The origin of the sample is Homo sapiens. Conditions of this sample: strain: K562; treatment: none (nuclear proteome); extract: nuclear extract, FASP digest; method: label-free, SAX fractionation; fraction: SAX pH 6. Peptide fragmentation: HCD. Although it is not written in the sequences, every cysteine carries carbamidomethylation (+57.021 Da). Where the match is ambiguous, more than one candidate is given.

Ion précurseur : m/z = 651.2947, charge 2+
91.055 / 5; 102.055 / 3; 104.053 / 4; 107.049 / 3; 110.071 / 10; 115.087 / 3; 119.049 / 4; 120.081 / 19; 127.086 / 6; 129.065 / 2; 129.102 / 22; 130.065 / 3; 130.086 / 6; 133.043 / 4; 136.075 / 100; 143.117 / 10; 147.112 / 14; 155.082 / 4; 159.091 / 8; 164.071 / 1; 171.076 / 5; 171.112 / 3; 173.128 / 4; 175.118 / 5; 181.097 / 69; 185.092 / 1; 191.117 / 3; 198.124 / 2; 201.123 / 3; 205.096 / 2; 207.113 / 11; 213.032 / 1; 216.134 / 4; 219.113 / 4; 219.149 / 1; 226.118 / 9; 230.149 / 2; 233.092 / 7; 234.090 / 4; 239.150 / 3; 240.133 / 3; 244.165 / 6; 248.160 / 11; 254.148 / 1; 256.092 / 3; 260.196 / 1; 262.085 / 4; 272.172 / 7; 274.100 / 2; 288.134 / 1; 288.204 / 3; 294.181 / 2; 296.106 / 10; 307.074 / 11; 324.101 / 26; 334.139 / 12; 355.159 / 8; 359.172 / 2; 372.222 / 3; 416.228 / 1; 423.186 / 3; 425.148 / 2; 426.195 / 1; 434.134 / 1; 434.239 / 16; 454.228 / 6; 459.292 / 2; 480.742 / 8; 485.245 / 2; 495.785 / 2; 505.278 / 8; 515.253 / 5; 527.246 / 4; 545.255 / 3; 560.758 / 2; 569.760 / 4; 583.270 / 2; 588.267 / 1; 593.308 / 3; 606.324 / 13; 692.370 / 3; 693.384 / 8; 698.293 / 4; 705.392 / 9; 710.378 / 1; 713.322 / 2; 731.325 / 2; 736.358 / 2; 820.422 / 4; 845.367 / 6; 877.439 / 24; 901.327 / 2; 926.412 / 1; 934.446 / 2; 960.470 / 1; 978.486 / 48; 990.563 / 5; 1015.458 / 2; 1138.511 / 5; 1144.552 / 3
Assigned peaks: 147.11 y1+ | 248.16 y2+ | 434.24 y3+ | 505.28 y4+ | 606.32 y5+ | 705.39 y6+ | 820.42 y7+ | 877.44 y8+ | 978.49 y9+ | 1138.51 y10+ | 569.76 y10++ | 324.10 b2+ | 425.15 b3+ | 129.10 y1-H2O+ | 130.09 y1-NH3+ | 230.15 y2-H2O+ | 416.23 y3-H2O+ | 960.47 y9-H2O+ | 480.74 y9-H2O++ | 560.76 y10-H2O++ | 296.11 a2+ | 173.13 internal VT-CO | 201.12 internal VT | 234.09 internal CT-CO | 256.09 internal TGD-H2O | 262.09 internal CT | 274.10 internal TGD | 288.13 internal WT | 359.17 internal TAW | 434.13 internal CTGD | 133.04 immonium C(cam) | 136.08 immonium Y | 159.09 immonium W
Sequences that fit:
1. YCTGDVTAWTK: 99%
Mods: only the fixed ones | Error: -0.7 ppm | Matched intensity: 52% | Observed mass: 1300.575 Da | Order not shown by the fragments: none